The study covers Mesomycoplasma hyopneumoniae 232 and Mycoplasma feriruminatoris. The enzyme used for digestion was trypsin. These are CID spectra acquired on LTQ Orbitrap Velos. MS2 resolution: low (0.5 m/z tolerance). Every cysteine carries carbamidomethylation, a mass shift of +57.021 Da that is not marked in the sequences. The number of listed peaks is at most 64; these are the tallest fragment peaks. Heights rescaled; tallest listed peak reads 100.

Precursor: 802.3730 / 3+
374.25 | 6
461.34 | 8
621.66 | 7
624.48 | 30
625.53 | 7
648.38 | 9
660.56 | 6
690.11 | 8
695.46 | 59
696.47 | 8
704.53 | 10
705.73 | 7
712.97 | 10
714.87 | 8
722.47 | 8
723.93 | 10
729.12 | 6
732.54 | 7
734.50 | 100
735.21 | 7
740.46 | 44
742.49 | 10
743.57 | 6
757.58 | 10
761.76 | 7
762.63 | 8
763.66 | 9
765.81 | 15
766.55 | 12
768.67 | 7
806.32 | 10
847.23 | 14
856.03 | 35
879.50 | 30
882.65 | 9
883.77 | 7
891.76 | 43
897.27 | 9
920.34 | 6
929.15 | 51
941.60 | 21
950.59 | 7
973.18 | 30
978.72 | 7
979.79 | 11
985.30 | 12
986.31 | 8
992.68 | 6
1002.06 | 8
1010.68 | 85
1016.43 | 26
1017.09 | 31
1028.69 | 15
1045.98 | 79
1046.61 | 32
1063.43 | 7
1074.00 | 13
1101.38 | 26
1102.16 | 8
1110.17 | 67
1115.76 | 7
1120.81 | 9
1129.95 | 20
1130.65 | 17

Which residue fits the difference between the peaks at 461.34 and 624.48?
The difference is 163.14, which corresponds to tyrosine (Y), residue mass 163.06.

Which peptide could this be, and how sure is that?
SVQAYVM(ox)GEHGDSSFVAYSNIK (firm)

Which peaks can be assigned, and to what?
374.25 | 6 [y3]
461.34 | 8 [y4]
621.66 | 7 [?]
624.48 | 30 [y5]
625.53 | 7 [y5 M+1]
648.38 | 9 [b6]
660.56 | 6 [?]
690.11 | 8 [?]
695.46 | 59 [y6]
696.47 | 8 [y6 M+1]
704.53 | 10 [?]
705.73 | 7 [?]
712.97 | 10 [y13++]
714.87 | 8 [?]
722.47 | 8 [?]
723.93 | 10 [b14-H2O++]
729.12 | 6 [?]
732.54 | 7 [?]
734.50 | 100 [?]
735.21 | 7 [?]
740.46 | 44 [y20+++]
742.49 | 10 [?]
743.57 | 6 [?]
757.58 | 10 [?]
761.76 | 7 [?]
762.63 | 8 [?]
763.66 | 9 [?]
765.81 | 15 [?]
766.55 | 12 [?]
768.67 | 7 [?]
806.32 | 10 [y15++ or b15++]
847.23 | 14 [?]
856.03 | 35 [b16++]
879.50 | 30 [y16++]
882.65 | 9 [b17-H2O++]
883.77 | 7 [?]
891.76 | 43 [b17++]
897.27 | 9 [?]
920.34 | 6 [?]
929.15 | 51 [y17++]
941.60 | 21 [y8]
950.59 | 7 [?]
973.18 | 30 [b18++]
978.72 | 7 [?]
979.79 | 11 [?]
985.30 | 12 [?]
986.31 | 8 [?]
992.68 | 6 [?]
1002.06 | 8 [?]
1010.68 | 85 [y18++]
1016.43 | 26 [b19++]
1017.09 | 31 [?]
1028.69 | 15 [y9]
1045.98 | 79 [y19++]
1046.61 | 32 [?]
1063.43 | 7 [?]
1074.00 | 13 [?]
1101.38 | 26 [?]
1102.16 | 8 [?]
1110.17 | 67 [y20++]
1115.76 | 7 [y10]
1120.81 | 9 [?]
1129.95 | 20 [b21++]
1130.65 | 17 [?]

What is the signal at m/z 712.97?
What appears at m/z 712.97 is y13++, namely the last 13 residues (HGDSSFVAYSNIK), charge 2+.